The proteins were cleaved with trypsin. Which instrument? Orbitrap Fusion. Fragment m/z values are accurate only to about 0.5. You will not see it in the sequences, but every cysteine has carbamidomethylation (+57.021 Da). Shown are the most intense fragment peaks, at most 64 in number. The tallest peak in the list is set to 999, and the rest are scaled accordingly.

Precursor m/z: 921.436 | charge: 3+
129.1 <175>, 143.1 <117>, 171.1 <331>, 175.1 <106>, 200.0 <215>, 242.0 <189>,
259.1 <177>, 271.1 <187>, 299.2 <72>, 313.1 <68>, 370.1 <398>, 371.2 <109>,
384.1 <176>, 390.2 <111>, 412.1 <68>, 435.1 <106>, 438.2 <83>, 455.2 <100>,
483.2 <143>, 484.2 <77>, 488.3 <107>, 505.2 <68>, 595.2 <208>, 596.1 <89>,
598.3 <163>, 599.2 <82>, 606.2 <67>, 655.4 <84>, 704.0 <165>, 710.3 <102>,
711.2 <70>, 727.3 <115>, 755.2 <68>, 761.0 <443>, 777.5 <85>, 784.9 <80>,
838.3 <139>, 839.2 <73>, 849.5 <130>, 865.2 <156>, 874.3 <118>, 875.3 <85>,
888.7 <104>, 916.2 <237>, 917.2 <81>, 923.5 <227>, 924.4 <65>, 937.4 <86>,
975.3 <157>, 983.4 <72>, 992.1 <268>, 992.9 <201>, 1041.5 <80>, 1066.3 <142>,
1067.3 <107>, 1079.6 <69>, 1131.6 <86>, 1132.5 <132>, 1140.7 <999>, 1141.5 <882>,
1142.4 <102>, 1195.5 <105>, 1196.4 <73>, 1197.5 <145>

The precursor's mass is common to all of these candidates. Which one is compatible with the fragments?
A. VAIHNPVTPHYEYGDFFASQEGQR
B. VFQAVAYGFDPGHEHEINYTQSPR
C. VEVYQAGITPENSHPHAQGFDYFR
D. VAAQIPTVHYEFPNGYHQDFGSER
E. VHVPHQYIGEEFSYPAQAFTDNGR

Answer: D
Matching b and y ions: 6 for A, 5 for B, 3 for C, 22 for D and 3 for E.

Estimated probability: 0.99
Fragment matches: y19(2+) (1140.7) | y19(3+) (761.0) | b4 (370.1) | b2 (171.1) | y16(2+) (992.1) | y15(2+) (923.5) | y5 (595.2) | b3 (242.0) | y12(2+) (704.0) | y10(2+) (598.3) | y8 (975.3) | y20(2+) (1197.5) | b5 (483.2) | y7 (838.3) | a2 (143.1) | b13(2+) (727.3) | b4+i (371.2) | y8(2+) (488.3) | y1 (175.1) | y10 (1195.5) | y6 (710.3) | a5 (455.2) | y5+i (596.1) | y13(2+) (777.5) | y11(2+) (655.4) | y17(2+) (1041.5) | y7+i (839.2) | y10+i (1196.4)